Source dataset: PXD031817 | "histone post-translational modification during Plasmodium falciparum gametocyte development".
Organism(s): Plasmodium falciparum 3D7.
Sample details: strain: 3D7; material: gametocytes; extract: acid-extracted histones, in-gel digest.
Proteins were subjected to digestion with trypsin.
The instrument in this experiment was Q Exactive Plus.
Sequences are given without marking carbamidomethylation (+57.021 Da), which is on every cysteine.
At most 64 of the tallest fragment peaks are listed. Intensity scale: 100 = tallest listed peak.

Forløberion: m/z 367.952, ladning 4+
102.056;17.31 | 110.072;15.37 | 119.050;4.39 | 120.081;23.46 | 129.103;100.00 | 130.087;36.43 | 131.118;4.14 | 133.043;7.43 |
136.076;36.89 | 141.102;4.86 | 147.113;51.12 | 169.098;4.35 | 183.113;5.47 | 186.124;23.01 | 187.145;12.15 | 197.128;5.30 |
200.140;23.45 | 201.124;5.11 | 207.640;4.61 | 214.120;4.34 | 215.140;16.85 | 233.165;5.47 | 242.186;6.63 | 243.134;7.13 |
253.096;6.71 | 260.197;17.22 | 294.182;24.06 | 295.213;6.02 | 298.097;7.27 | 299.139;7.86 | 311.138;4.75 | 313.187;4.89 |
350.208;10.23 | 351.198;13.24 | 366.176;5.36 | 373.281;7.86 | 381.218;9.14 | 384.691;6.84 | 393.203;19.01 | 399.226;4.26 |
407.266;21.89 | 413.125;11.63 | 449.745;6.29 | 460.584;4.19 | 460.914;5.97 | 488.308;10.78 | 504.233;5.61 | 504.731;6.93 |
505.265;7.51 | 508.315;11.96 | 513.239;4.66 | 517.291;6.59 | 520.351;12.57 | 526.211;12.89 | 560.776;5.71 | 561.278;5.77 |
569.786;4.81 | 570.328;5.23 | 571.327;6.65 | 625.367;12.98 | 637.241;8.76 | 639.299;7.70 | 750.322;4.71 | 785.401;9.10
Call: AKLEELCHDLLK
Confidence: 0.99
Modifications: only the fixed ones
Theoretical neutral mass: 1467.7756 Da
Matched intensity: 54%
Bond coverage: 8 of 11
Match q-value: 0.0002
Measured neutral mass: 1467.779 Da
Order not fixed by the main ion series: A1-K2, L3-E5
Assigned peaks:
102.056	E immonium
110.072	H immonium
129.103	y(1)-H2O
130.087	y(1)-NH3
133.043	C(cam) immonium
147.113	y(1)
183.113	b(2)-NH3
187.145	y(3) 2+
200.140	b(2)
242.186	y(2)-H2O
260.197	y(2)
295.213	b(3)-H2O
313.187	y(5) 2+
366.176	b(9) 3+
373.281	y(3)
384.691	y(6)-NH3 2+
393.203	y(6) 2+
413.125	internal CHD
449.745	y(7) 2+
488.308	y(4)
505.265	y(8)-H2O 2+
526.211	internal LCHD
569.786	y(9)-H2O 2+
625.367	y(5)
785.401	y(6)